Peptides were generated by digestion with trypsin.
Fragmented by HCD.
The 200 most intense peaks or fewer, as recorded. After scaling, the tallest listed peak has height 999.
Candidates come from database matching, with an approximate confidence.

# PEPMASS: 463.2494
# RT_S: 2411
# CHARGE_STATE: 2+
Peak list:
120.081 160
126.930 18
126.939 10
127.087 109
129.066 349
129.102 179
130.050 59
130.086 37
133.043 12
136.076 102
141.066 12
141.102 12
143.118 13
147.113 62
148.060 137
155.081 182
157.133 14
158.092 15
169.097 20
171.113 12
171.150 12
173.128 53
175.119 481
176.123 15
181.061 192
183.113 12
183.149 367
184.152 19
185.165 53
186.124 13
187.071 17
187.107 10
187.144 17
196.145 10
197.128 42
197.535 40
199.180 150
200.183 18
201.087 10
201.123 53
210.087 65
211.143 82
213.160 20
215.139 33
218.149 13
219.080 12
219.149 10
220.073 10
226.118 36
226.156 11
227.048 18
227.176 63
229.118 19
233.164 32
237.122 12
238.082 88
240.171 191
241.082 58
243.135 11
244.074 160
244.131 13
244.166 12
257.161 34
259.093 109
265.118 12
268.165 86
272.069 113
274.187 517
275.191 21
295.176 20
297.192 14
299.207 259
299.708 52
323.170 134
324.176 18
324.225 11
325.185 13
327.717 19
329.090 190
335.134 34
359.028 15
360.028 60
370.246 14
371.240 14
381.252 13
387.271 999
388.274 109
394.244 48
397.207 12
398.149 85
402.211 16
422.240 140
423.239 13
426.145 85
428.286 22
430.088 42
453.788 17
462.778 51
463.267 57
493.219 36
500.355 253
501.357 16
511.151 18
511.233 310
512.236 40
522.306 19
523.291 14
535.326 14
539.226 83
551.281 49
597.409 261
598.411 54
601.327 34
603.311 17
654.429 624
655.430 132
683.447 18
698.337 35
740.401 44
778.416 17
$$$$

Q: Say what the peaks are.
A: 387.271: y3; 654.429: y6; 274.187: y2; 175.119: y1; 183.149: int PI-CO; 511.233: a5; 597.409: y5; 299.207: y5²⁺; 500.355: y4; 329.090: b3; 155.081: int GP; 244.074: a2; 199.180: int IL-CO; 655.430: y6 13C; 272.069: b2; 388.274: y3 13C; 127.087: int GP-CO; 268.165: int GPI; 426.145: b4; 398.149: a4; 539.226: b5; 211.143: int PI; 227.176: int IL; 598.411: y5 13C; 185.165: int LV-CO; 299.708: y5²⁺ 13C; 512.236: a5 13C; 257.161: y2-NH3; 275.191: y2 13C; 213.160: int LV; 184.152: int PI-CO 13C; 327.717: y6²⁺; 200.183: int IL-CO 13C; 501.357: y4 13C; 176.123: y1 13C; 158.092: y1-NH3; 370.246: y3-NH3; 381.252: int GPIL; 133.043: C(cam) immonium; 324.225: int PIL

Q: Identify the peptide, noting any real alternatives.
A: [-17.0265]-QC[+57.0215]GPILVR
P(correct): 0.99